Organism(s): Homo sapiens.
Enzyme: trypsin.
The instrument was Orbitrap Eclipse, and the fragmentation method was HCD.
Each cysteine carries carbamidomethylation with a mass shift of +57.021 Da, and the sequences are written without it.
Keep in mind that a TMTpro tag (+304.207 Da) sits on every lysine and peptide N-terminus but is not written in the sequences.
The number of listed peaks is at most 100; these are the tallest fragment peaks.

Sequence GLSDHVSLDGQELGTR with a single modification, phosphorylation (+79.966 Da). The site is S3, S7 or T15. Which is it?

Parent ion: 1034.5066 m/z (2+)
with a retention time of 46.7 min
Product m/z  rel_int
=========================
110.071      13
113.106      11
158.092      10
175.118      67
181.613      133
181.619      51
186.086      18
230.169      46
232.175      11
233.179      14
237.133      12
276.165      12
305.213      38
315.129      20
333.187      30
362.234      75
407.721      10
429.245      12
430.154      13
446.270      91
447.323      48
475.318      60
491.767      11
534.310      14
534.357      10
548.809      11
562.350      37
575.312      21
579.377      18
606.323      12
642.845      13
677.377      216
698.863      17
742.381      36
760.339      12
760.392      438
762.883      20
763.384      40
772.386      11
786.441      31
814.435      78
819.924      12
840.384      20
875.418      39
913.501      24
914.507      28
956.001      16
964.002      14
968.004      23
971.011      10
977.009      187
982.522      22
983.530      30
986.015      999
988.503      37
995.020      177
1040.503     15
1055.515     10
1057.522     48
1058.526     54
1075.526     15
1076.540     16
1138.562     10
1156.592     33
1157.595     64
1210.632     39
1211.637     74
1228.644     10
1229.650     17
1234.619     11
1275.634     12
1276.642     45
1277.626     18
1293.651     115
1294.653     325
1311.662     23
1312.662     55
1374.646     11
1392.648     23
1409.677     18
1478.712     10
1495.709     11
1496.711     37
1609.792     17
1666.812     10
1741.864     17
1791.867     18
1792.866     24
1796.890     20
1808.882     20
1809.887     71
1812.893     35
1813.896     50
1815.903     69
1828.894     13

The modification is placed on S7, which gives GLSDHVS[+79.9663]LDGQELGTR. b3 at 562.350, b4 at 677.377 and b5 at 814.435 can be matched with the modification on S7, but not with it on S3. When tested against y4 at 446.270, y7 at 760.392 and y8 at 875.418, the placement at S7 holds and the placement at T15 does not.

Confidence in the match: secure, 99%
Assigned peaks: immonium H = 110.071 | y1-NH3 = 158.092 | y1 = 175.118 | y2 = 276.165 | cleaved tag = 305.213 | internal-GQE = 315.129 | y3 = 333.187 | b1 = 362.234 | y4-NH3 = 429.245 | internal-DGQE = 430.154 | y4 = 446.270 | a2 = 447.323 | b2 = 475.318 | a3 = 534.357 | b3 = 562.350 | y5 = 575.312 | b4 = 677.377 | y7-H2O = 742.381 | y7 = 760.392 | b12-H3PO4^2 = 762.883 | a5 = 786.441 | b5 = 814.435 | y8 = 875.418 | b6 = 913.501 | b6 13C = 914.507 | b7-H3PO4 = 982.522 | y9 = 988.503 | y10-H3PO4 = 1057.522 | y10-H3PO4 13C = 1058.526 | y11-H3PO4 = 1156.592 | b9-H3PO4 = 1210.632 | y12-H3PO4 = 1293.651 | y14-H3PO4 = 1495.709